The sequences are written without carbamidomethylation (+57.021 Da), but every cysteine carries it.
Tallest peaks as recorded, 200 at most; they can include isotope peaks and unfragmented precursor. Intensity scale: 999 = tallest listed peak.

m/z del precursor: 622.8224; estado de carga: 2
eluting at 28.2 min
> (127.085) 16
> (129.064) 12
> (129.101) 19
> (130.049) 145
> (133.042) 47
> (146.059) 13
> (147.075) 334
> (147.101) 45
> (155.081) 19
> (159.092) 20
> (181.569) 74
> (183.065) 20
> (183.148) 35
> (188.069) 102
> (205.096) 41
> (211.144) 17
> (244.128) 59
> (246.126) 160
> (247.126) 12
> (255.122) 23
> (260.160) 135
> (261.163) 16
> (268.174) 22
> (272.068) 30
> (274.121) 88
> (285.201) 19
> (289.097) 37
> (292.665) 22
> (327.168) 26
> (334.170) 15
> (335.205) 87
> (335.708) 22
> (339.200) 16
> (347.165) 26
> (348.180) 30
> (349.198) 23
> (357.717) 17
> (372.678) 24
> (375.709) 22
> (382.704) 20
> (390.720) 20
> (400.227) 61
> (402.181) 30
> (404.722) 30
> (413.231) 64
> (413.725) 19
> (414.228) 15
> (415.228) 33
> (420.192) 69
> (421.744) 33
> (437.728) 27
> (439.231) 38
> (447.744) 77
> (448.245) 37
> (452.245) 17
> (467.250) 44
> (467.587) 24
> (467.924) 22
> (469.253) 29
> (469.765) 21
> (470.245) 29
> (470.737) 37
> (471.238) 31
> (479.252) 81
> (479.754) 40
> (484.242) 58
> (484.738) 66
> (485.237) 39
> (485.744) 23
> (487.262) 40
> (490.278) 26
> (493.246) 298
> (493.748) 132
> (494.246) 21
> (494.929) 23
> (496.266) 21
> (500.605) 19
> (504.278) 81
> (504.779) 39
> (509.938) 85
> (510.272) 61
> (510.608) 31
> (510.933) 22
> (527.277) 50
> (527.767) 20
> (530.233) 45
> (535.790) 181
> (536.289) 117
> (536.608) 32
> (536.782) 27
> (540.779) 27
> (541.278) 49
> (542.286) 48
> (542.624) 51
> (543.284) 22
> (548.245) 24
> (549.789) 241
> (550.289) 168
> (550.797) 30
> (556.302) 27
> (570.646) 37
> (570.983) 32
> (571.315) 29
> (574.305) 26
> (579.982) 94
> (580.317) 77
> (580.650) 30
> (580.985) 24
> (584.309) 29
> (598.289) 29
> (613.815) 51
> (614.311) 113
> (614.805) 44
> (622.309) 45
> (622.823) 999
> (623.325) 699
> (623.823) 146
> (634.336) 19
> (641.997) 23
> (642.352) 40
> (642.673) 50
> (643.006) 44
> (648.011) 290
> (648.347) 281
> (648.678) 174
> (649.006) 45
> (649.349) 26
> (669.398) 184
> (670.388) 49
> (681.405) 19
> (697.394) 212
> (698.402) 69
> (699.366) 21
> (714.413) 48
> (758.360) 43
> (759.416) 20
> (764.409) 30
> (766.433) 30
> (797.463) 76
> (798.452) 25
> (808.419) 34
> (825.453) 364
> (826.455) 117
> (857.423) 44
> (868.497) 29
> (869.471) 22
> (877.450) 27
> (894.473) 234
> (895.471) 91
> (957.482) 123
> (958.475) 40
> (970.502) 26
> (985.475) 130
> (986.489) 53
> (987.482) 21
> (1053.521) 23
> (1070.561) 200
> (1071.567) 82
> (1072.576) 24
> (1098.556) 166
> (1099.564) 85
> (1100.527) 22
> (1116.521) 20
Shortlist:
- KRDSPIQCIQ: almost certain
Mass error: -3.3 ppm
Explained intensity: 52%
Backbone bonds with an ion: 9 of 9
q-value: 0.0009
Protein's organism: Homo sapiens
Precursor neutral mass: 1243.630 Da
Order not fixed by the main ion series: none
Assignments:
ion	m/z
y1-H2O+	129.06
y1-NH3+	130.05
Imm-C(cam)	133.04
y1+	147.08
y2+	260.16
y2+ M+1	261.16
b2-NH3+	268.17
b2+	285.20
b5++	292.67
internal-PIQ	339.20
b6++	349.20
b3+	400.23
y3-H2O+	402.18
b7-NH3++	404.72
b7++	413.23
y3+	420.19
b4-H2O+	469.25
b8-H2O++	484.24
b8-NH3++	484.74
b8-NH3++ M+1	485.24
b4+	487.26
b8++	493.25
b8++ M+1	493.75
b8++ M+2	494.25
y4-H2O+	530.23
b9-H2O++	540.78
b9-NH3++	541.28
y4+	548.25
b9++	549.79
b9++ M+1	550.29
b9++ M+2	550.80
b5+	584.31
parent-H2O++	613.82
parent-NH3++	614.31
parent++	622.82
parent++ M+1	623.33
parent++ M+2	623.82
a6+	669.40
b6+	697.39
b6+ M+1	698.40
a7+	797.46
b7-NH3+	808.42
b7+	825.45
b7+ M+1	826.46
a8+	957.48
b8+	985.48
b9+	1098.56
b9+ M+1	1099.56
y9+	1116.52

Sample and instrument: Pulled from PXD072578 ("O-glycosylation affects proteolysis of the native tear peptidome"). The origin of the sample is Homo sapiens. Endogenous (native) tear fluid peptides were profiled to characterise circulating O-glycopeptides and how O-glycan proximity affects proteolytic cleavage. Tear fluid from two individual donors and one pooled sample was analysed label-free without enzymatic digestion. Conditions of this sample: material: tear fluid; extract: endogenous peptides (10 kDa filtrate). No protease step here; the peptides were measured undigested. Tandem mass spectra were obtained on Orbitrap Eclipse by means of HCD fragmentation.